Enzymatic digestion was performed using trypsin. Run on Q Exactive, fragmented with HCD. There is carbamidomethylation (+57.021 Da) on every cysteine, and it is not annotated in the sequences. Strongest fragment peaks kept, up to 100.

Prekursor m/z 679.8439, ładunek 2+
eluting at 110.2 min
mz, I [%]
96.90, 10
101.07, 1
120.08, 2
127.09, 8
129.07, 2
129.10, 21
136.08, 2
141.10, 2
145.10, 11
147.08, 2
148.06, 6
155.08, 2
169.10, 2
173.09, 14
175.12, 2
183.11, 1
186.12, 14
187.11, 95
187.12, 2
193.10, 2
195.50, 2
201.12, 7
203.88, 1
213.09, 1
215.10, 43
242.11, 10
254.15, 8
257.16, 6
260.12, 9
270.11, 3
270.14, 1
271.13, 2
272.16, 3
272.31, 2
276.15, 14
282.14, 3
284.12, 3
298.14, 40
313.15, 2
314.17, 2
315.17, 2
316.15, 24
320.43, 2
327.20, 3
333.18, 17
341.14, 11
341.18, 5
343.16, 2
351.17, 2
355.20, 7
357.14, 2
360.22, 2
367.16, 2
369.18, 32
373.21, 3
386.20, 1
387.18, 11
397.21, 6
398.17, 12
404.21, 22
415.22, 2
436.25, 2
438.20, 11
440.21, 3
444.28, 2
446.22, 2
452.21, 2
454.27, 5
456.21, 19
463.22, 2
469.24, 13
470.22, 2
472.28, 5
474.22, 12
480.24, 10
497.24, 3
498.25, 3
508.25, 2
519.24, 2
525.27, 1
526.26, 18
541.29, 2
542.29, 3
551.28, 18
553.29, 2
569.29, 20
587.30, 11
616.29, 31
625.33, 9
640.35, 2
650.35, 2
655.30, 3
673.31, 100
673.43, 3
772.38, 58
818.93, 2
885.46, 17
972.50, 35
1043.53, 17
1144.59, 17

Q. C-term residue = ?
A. The residue is glutamate (E).

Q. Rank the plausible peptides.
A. DVTASLVGPDAGKE, high, 99%

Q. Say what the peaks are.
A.
  673.31 y7
  187.11 a2
  772.38 y8
  215.10 b2
  298.14 b3-H2O
  972.50 y10
  369.18 b4-H2O
  616.29 y6
  316.15 b3
  404.21 y4
  569.29 b6-H2O
  456.21 b5-H2O
  333.18 y3
  1043.53 y11
  1144.59 y12
  885.46 y9
  276.15 y2
  186.12 int GK
  173.09 int TA
  469.24 int PDAGK
  474.22 b5
  387.18 b4
  587.30 b6
  341.14 int GPDA
  145.10 int TA-CO
  242.11 int TAS-H2O
  260.12 int TAS
  127.09 int GP-CO
  254.15 int VGP
  201.12 int VT
  257.16 int AGK
  148.06 y1
  270.11 int GPD
  284.12 int PDA
  272.16 int VTA
  655.30 y7-H2O
  373.21 int TASL
  187.12 int GK isotope
  519.24 y5
  155.08 int GP
  315.17 y3-H2O
  129.07 int AG
  446.22 a5
  213.09 int PD
  101.07 int AG-CO
  386.20 y4-H2O
  183.11 int VT-H2O

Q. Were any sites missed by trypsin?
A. 1, after K13.

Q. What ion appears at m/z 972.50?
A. Ion: y10. m/z: 972.50. Corresponds to the last 10 residues (SLVGPDAGKE), charge 1+.

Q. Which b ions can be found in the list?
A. b2, b3, b4, b5 and b6.

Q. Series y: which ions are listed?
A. y1, y2, y3, y4, y5, y6, y7, y8, y9, y10, y11 and y12.